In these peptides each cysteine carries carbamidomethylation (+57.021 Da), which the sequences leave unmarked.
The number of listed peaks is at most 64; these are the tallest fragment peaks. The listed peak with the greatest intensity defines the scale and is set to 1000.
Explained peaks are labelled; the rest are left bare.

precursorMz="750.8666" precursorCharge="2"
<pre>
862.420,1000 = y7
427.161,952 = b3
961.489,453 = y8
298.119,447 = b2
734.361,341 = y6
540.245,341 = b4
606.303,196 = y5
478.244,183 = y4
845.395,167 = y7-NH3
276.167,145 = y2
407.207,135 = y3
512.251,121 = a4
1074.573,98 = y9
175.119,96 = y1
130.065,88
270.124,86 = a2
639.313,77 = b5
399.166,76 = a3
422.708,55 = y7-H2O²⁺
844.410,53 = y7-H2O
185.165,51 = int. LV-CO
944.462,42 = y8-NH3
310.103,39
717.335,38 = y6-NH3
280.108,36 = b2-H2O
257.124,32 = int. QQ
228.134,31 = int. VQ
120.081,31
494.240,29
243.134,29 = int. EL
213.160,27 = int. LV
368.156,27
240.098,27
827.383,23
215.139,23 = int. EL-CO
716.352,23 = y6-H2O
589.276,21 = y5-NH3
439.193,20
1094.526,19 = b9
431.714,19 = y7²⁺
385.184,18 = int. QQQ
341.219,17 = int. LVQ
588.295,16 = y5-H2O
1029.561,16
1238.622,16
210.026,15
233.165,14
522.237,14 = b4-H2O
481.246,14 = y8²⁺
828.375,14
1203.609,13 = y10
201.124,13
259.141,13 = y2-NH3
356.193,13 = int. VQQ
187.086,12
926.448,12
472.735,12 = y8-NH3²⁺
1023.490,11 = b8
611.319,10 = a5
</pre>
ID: (pyro)-QWELVQQQAMTR
Reliability: 0.99
Modifications: cyclisation to pyroglutamate on the N-terminus
Monoisotopic mass: 1499.7191 Da
Precursor error: -0.3 ppm
Explained intensity: 93%
Bonds covered: 10 of 11
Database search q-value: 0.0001
Protein match: Ribonuclease E (rne, P72656)
Protein's organism: Synechocystis sp.
Precursor neutral mass: 1499.719 Da
Order not fixed by the main ion series: Q1-W2

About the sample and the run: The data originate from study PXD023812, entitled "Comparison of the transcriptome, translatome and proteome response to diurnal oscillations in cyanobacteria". Source species: Synechocystis sp. PCC 6803 substr. GT-I. Recorded for this sample: strain: PCC 6803 substrain GT-I; material: cells; medium: BG-11; setting: turbidostat photobioreactor, artificial day-night light regime, 7% CO2. The peptides result from digestion with trypsin. Instrument = Q Exactive HF; fragmentation = HCD.